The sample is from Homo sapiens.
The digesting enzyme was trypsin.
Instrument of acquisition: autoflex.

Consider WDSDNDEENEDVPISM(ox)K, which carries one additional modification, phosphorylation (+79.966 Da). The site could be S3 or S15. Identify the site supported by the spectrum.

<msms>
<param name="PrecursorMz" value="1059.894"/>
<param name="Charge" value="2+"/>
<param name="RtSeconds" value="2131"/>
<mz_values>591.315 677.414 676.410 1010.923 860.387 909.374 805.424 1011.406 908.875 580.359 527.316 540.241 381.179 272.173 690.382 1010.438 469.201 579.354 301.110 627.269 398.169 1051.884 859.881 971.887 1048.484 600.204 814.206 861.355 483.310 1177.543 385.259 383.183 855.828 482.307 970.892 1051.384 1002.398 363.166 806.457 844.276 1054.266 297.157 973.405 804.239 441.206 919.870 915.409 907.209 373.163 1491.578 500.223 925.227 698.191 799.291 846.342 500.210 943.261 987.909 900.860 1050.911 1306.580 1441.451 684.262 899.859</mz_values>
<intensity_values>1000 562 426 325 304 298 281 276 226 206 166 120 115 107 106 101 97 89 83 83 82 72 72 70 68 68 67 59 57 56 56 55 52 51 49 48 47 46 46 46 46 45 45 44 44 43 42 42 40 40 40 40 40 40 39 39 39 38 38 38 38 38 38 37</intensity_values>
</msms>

Supporting ion data: y3 at 381.179, y5 at 591.315 and y7 at 805.424. Fit: S3, not S15. The modification lies on S3, hence WDS(ph)DNDEENEDVPISM(ox)K.

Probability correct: 0.99
Assigned peaks:
y3 381.179
y5 591.315
y6 690.382
y7 805.424
y9 1048.484
y10 1177.543
y11 1306.580
b5 698.191
y3-H2O 363.166
y5-CH4SO 527.316
b5-H3PO4 600.204
b7-H3PO4 844.276
b7-NH3 925.227
b8-NH3 1054.266
precursor-H3PO4++ 1010.923
precursor-H2O++ 1050.911
precursor-NH3++ 1051.384
precursor-NH3++ 13C 1051.884